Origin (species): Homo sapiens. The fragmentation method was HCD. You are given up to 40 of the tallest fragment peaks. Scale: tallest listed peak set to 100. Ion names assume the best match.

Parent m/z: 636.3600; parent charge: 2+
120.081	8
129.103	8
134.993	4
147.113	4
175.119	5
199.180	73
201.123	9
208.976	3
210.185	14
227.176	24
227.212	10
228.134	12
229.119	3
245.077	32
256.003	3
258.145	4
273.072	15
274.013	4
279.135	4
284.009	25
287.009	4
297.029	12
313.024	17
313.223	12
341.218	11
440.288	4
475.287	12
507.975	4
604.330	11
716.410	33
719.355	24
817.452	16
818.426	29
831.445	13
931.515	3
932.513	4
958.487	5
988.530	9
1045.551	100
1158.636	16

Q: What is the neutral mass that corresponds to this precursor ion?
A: Using (m/z − 1.00728) × 2, the mass is 1270.705 Da.

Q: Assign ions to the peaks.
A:
147.113	y1 +K
475.287	y4 +SIQ
604.330	y5 +E
719.355	y6 +D
818.426	y7 +V
931.515	y8 +L
988.530	y9 +G
1045.551	y10 +G
1158.636	y11 +L
227.176	b2 +IL
341.218	b4 +GG
129.103	y1-H2O
258.145	y2-NH3
199.180	a2
313.223	a4
201.123	internal-SI
228.134	internal-LGG
245.077	internal-DE
932.513	y8 M+1

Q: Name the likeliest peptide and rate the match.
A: ILGGLVDESIQK (prob. 0.90)

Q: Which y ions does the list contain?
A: y1, y4, y5, y6, y7, y8, y9, y10 and y11.